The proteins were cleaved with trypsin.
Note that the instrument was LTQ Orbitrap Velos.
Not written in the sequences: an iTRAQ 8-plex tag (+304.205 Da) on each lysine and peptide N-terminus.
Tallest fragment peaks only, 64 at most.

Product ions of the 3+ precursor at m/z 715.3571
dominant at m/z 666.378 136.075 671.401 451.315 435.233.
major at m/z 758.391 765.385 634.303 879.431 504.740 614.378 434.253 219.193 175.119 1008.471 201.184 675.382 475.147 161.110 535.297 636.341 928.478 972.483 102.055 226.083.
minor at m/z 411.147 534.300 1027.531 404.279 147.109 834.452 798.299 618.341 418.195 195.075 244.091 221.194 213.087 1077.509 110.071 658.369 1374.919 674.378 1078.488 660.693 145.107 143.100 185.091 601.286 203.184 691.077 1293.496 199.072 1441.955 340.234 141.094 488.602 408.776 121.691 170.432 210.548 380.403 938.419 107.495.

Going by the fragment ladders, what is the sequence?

The precursor, m/z 715.3571 with charge state 3+, has neutral mass 2143.049 Da.

y ions read from the C-terminal end; the starting point is water plus a proton (19.018):
y1 451.315: +432.297 = K(+304.21)
y2 614.378: +163.063 = Y
y3 671.401: +57.023 = G
y4 834.452: +163.051 = Y
Mass difference, last y ion to MH+: 1309.60 = a gap of unknown composition

b ions read from the N-terminal end; the starting point is a proton (1.007):
b1 434.253: +433.246 = E with the terminal +304.21
b2 535.297: +101.044 = T
b3 636.341: +101.044 = T
b4 765.385: +129.044 = E
b5 879.431: +114.046 = N
b6 1008.471: +129.040 = E

Joining the ladders at b 1008.471 and y 834.452: 302.14 = a gap of unknown composition

Result: ETTENE<gap 302.14>YGYK, incomplete where a mass is shown.

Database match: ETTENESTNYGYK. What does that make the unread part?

STN weighs 302.123, for the gap of 302.14.
Whole peptide: calculated 2143.053 Da, measured 2143.049.

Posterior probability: 0.99
Ion assignments: imm E (102.055), imm Y (136.075), b1 (434.253), y1 (451.315), b2 (535.297), y2 (614.378), b3-H2O (618.341), b3 (636.341), y3 (671.401), b4 (765.385), y4 (834.452), b5 (879.431), b6 (1008.471), b7-H2O (1077.509), b7-NH3 (1078.488)